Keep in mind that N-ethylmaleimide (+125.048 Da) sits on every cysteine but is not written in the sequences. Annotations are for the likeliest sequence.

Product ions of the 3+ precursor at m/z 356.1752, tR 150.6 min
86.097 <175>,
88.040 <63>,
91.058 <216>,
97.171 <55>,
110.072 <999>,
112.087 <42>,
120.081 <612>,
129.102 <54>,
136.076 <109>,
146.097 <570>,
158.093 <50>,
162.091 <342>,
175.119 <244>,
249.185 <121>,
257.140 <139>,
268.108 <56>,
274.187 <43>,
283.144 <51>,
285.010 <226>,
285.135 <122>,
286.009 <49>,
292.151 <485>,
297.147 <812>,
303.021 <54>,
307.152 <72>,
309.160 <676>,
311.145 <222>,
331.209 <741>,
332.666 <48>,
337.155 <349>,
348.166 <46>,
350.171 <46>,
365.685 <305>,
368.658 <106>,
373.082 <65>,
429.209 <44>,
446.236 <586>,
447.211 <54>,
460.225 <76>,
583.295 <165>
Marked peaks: 88.04 -> immonium D, 110.07 -> immonium H, 112.09 -> immonium R-NH3, 120.08 -> immonium F, 136.08 -> immonium Y, 146.10 -> a1, 158.09 -> y1-NH3, 175.12 -> y1, 257.14 -> internal FH-CO, 274.19 -> y2, 283.14 -> y5-H2O 2+, 285.14 -> internal FH, 292.15 -> y5 2+, 309.16 -> a2, 311.15 -> b4 2+, 331.21 -> y3, 337.16 -> b2, 350.17 -> parent-H2O 3+, 365.69 -> y6 2+, 368.66 -> b5 2+, 429.21 -> y4-NH3, 446.24 -> y4, 583.30 -> y5
Assignment: [Delta:H(2)C(2)]-FYFHDGVR
Confidence: favoured
Observed mass: 1065.504 Da

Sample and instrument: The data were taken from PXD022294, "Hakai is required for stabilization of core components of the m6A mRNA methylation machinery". organism=Drosophila melanogaster. The sample: strain: S2R+; material: cells; genotype: control knockdown (lacZ dsRNA). The digesting enzyme was trypsin. Instrument used: Q Exactive Plus. Fragmentation used: HCD.